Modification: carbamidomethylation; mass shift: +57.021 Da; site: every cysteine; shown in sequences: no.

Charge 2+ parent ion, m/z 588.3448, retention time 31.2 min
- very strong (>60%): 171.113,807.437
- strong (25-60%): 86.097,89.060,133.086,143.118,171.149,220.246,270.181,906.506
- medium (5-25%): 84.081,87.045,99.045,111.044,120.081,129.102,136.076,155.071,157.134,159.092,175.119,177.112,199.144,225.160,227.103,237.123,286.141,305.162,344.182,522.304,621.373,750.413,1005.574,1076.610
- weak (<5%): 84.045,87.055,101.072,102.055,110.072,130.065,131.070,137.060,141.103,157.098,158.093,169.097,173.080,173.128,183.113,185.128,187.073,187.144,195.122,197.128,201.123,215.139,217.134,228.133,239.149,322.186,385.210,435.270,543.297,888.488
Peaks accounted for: 175.119 y1 +R; 322.186 y2 +F; 435.270 y3 +L; 522.304 y4 +S; 621.373 y5 +V; 750.413 y6 +E; 807.437 y7 +G; 906.506 y8 +V; 1005.574 y9 +V; 1076.610 y10 +A; 171.113 b2 +VA; 270.181 b3 +V; 158.093 y1-NH3; 305.162 y2-NH3; 888.488 y8-H2O; 143.118 a2; 129.102 int. VG-CO; 157.098 int. VG; 171.149 int. VV-CO; 173.128 int. SL-CO; 183.113 int. SL-H2O; 187.073 int. GE; 199.144 int. VV; 201.123 int. SL; 286.141 int. VGE; 385.210 int. VVGE; 84.045 immonium E-H2O; 86.097 immonium L/I; 102.055 immonium E; 120.081 immonium F
Proposed peptides:
- VAVVGEVSLFR | 0.99
Molecular formula: C54H90N14O15 | Calculated monoisotopic mass: 1174.6710 Da | Bonds covered: 10 of 10 | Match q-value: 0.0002 | Neutral mass: 1174.675 Da

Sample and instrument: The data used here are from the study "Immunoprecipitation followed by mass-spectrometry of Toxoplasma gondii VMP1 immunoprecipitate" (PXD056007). This one is from Toxoplasma gondii RH. Recorded for this sample: strain: RH TIR1; material: tachyzoites grown in human foreskin fibroblasts; genotype: VMP1 auxin-inducible degron, HA-tagged; treatment: no auxin (IAA); time: 48 h post-infection; extract: anti-HA immunoprecipitate. Digestion of the proteins employed trypsin. Spectra from Q Exactive HF, fragmentation method HCD.